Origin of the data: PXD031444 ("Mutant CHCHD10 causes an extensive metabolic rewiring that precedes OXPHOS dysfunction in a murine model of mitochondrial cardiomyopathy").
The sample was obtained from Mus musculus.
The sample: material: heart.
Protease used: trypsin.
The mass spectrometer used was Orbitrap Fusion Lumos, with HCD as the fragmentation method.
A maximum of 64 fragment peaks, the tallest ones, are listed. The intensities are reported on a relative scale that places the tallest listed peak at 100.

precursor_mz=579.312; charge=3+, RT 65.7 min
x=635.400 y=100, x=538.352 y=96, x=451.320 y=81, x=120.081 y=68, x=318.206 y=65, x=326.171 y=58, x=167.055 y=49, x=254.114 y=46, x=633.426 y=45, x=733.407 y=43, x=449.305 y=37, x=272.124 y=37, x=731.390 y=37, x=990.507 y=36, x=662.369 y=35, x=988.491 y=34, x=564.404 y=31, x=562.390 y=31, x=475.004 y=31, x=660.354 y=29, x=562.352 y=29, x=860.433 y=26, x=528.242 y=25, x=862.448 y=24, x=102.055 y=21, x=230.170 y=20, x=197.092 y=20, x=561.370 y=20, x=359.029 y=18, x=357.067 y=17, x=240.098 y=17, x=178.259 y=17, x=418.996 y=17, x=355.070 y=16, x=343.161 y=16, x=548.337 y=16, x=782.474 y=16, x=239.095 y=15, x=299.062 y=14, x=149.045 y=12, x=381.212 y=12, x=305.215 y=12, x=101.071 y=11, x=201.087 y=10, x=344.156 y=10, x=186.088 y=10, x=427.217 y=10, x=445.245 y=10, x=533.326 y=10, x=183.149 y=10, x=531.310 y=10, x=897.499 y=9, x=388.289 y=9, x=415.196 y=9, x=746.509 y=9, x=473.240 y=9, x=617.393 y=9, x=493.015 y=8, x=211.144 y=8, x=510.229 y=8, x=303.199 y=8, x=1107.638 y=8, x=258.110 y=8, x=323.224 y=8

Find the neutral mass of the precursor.
1734.914 Da. Working: subtract the proton mass 1.00728 from the m/z, then multiply by 3.

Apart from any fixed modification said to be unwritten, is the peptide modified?
Yes - acetylation on the N-terminus and a TMTpro tag on K14.

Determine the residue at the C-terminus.
Lysine, K.

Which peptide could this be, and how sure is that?
(+42.01)-ATGANATPLDFPSK(+304.21), probability 99%

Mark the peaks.
120.081 Imm-F; 197.092 b(2)-H2O; 254.114 b(3)-H2O; 272.124 b(3); 305.215 whole tag; 318.206 y(3)++; 326.171 PLD internal; 343.161 b(4); 344.156 TGAN internal; 427.217 TPLD internal; 451.320 y(1); 473.240 PLDF internal; 510.229 b(6)-H2O; 528.242 b(6); 538.352 y(2); 617.393 y(3)-H2O; 635.400 y(3); 782.474 y(4); 897.499 y(5); 1107.638 y(7)

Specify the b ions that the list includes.
b3, b4 and b6.

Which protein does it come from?
Splicing factor 1 (Sf1, Q64213), residues 2 to 15.